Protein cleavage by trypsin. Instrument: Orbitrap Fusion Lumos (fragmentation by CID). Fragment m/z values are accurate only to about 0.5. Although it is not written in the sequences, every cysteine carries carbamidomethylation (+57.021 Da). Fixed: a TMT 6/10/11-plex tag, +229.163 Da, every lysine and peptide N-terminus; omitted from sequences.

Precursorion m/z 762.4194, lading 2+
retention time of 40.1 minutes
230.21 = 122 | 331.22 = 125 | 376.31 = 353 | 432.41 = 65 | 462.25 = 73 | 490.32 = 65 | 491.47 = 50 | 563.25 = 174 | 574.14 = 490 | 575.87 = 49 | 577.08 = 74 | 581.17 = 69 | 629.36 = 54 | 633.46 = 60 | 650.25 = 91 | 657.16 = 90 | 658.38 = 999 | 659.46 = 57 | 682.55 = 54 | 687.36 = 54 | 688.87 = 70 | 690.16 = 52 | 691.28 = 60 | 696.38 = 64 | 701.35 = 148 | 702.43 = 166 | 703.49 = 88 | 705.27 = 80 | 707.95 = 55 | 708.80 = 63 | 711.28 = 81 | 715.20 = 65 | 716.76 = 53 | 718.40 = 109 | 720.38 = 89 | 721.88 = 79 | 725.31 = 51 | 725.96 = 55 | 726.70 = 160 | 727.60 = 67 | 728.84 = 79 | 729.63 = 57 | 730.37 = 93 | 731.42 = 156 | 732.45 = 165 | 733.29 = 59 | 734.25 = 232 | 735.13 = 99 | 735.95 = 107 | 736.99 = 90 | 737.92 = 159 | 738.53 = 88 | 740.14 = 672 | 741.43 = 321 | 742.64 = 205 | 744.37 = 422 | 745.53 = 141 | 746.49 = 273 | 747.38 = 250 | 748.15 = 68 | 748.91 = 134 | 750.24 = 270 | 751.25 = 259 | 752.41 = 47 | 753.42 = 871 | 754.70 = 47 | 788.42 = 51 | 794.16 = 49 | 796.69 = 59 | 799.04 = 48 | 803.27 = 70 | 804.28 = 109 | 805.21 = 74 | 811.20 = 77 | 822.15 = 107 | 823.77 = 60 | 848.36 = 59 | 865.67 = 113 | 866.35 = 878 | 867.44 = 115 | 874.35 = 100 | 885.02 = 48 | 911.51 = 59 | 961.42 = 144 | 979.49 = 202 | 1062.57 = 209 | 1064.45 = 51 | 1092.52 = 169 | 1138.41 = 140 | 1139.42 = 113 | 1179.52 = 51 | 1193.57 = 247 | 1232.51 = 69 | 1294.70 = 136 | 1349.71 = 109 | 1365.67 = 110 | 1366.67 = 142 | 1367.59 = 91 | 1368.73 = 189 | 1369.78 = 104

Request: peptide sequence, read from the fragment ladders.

The neutral mass calculated from the precursor m/z 762.4194 and charge 2+ is 1522.824 Da.

y series (read from the C-terminus; start 19.018, water plus a proton):
y 658.38: +639.36 = an unread stretch
y 874.35: +215.97 = a gap that fits D + T, or E + S (order open)
y 1062.57: +188.22 = a gap that fits G + M, or S + T (order open)
y 1193.57: +131.00 = M
End of the y ladder to MH+: 330.26 = T with the terminal +229.16

b series from the N-terminal end, starting value H+ (1.007):
b1 331.22: +330.21 = T with the terminal +229.16
b2 462.25: +131.03 = M
b3 563.25: +101.00 = T
b4 650.25: +87.00 = S
b6 866.35: +216.10 = a gap that fits D + T, or E + S (order open)
b7 979.49: +113.14 = L/I
b8 1092.52: +113.03 = L/I
b9 1179.52: +87.00 = S
b11 1349.71: +170.19 = a gap that fits A + V, or G + L/I (order open)
How far from the last b ion to MH+ minus water? 156.11 = R

Together the steps give TMTS<gap 216.10>LLS<gap 170.19>R, with each open stretch written as its mass. Leu and Ile weigh the same, so both are written L.

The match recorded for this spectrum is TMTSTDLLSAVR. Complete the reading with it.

Gap 216.10 -> TD (216.075)
Gap 170.19 -> AV (170.106)
Calculated mass 1522.823 Da; observed 1522.824 Da.

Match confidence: 0.99
Annotated peaks: 331.22 b(1); 462.25 b(2); 563.25 b(3); 650.25 b(4); 658.38 y(6); 659.46 y(6) isotope; 753.42 p-H2O++; 848.36 b(6)-H2O; 866.35 b(6); 867.44 b(6) isotope; 874.35 y(8); 961.42 y(9) or b(7)-H2O; 979.49 b(7); 1062.57 y(10); 1092.52 b(8); 1179.52 b(9); 1193.57 y(11); 1232.51 b(10)-H2O; 1349.71 b(11)